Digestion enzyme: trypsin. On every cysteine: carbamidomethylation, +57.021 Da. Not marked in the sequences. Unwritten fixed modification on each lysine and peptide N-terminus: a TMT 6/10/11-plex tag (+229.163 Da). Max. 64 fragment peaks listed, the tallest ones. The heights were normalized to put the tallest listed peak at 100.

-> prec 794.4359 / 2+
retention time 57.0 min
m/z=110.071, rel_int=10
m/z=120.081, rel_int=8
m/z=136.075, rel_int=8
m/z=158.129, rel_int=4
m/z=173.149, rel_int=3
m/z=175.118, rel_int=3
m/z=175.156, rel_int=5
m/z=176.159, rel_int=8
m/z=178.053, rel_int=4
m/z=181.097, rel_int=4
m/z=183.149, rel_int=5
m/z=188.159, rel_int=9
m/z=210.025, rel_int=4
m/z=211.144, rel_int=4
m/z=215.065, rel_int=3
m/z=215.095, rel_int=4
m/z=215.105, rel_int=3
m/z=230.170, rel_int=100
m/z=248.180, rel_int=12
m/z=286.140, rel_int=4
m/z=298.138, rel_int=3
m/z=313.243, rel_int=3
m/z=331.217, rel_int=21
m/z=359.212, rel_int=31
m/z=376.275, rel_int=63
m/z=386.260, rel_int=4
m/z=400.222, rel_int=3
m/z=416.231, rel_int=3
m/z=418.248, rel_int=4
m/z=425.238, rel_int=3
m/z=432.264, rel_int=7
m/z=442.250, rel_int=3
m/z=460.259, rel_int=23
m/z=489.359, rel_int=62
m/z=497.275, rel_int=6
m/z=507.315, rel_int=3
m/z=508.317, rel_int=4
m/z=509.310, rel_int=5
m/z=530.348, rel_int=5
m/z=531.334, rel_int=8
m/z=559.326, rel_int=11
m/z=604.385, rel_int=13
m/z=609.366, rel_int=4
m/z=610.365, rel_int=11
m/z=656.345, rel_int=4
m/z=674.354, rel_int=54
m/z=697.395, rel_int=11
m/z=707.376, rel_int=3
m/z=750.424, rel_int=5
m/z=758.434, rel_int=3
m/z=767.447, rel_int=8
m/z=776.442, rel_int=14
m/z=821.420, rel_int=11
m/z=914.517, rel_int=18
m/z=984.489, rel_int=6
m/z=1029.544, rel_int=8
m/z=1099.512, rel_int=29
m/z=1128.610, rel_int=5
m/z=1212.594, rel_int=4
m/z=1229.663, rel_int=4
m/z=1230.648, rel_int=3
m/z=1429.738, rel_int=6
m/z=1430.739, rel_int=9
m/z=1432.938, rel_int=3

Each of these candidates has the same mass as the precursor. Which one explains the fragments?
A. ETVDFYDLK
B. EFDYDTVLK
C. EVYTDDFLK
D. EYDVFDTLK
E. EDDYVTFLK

Choice A (ETVDFYDLK). Ion matches (b and y): 16 for A, 6 for B, 6 for C, 6 for D and 6 for E.

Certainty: 99%
Ion assignments:
120.081 F immonium
136.075 Y immonium
230.170 tag ion
331.217 a1
359.212 b1
376.275 y1
432.264 a2
442.250 b2-18
460.259 b2
489.359 y2
531.334 a3
559.326 b3
604.385 y3
656.345 b4-18
674.354 b4
750.424 y4-17
767.447 y4
821.420 b5
914.517 y5
984.489 b6
1029.544 y6
1099.512 b7
1128.610 y7
1212.594 b8
1229.663 y8